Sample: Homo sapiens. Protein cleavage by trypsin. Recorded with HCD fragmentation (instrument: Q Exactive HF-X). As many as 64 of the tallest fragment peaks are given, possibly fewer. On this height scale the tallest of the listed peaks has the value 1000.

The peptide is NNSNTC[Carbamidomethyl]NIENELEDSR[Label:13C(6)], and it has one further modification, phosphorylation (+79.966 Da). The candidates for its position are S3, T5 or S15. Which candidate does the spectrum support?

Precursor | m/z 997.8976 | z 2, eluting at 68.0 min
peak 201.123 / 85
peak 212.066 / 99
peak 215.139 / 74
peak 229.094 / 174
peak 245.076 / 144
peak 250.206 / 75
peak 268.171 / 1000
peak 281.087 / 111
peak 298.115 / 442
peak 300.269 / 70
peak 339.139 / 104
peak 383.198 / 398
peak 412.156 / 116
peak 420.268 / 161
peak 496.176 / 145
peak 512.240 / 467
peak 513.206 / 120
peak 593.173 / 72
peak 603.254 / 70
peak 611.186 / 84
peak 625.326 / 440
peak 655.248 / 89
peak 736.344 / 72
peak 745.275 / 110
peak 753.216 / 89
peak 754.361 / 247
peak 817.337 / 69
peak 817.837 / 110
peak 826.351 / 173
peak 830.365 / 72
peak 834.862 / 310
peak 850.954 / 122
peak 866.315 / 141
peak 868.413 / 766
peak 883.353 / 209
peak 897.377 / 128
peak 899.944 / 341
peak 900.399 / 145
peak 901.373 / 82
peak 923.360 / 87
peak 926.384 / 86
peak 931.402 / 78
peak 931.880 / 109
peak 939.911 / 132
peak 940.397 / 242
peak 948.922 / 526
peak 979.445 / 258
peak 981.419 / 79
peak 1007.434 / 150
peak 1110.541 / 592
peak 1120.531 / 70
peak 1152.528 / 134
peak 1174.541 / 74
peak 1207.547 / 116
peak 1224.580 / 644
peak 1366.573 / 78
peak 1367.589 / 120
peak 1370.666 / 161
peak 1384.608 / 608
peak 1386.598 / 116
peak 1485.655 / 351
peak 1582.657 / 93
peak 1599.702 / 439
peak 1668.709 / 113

ion(s): y12 at 1485.655 and y13 at 1599.702 | fits: S3 | does not fit: T5. On the basis of y2 at 268.171, y7 at 868.413 and y10 at 1224.580, the site that fits is S3, not S15. The location is S3: NNS[Phospho]NTC[Carbamidomethyl]NIENELEDSR[Label:13C(6)].

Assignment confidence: high
Ion assignments: 212.066 [b2-NH3] | 229.094 [b2] | 245.076 [internal ED] | 268.171 [y2] | 298.115 [b3-H3PO4] | 383.198 [y3] | 412.156 [b4-H3PO4] | 512.240 [y4] | 513.206 [b5-H3PO4] | 593.173 [b5-H2O] | 611.186 [b5] | 625.326 [y5] | 754.361 [y6] | 834.862 [y14-H3PO4^2] | 868.413 [y7] | 931.880 [y15-H2O^2] | 948.922 [parent-H3PO4^2] | 979.445 [y8-H2O] | 1110.541 [y9] | 1207.547 [y10-NH3] | 1224.580 [y10] | 1367.589 [y11-NH3] | 1384.608 [y11] | 1485.655 [y12] | 1582.657 [y13-NH3] | 1599.702 [y13] | 1668.709 [y14-H3PO4]